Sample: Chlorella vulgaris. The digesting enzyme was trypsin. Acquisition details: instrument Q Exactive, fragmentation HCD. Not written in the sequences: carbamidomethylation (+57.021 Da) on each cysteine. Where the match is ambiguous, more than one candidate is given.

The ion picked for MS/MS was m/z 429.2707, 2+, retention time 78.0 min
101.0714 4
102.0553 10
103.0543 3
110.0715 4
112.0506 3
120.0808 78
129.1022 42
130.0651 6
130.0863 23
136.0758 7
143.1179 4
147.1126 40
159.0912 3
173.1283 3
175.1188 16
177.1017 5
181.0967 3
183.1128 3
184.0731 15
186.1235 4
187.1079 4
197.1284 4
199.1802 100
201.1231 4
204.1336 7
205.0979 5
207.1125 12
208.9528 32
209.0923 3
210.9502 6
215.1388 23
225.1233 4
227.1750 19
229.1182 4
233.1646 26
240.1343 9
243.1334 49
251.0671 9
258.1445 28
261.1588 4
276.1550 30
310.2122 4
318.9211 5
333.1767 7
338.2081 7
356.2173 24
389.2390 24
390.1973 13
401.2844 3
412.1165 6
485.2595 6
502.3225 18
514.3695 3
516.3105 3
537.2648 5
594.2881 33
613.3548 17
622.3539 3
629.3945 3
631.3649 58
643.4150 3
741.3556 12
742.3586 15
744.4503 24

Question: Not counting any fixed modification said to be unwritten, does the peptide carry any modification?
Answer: No, there is none to report.

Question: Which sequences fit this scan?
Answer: LIELLEK, probability 99%

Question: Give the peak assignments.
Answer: 147.1126 -> y_1; 276.1550 -> y_2; 389.2390 -> y_3; 502.3225 -> y_4; 631.3649 -> y_5; 744.4503 -> y_6; 227.1750 -> b_2; 356.2173 -> b_3; 129.1022 -> y_1-18; 130.0863 -> y_1-17; 258.1445 -> y_2-18; 613.3548 -> y_5-18; 338.2081 -> b_3-18; 199.1802 -> a_2; 215.1388 -> int. IE-28; 225.1233 -> int. IE-18; 243.1334 -> int. IE; 485.2595 -> int. ELLE; 102.0553 -> immonium E

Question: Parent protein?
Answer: Clathrin heavy chain (D9Q98_003827, A0A9D4YYG0), residues 1016 to 1022; the same sequence is also encoded elsewhere (other genes: 1).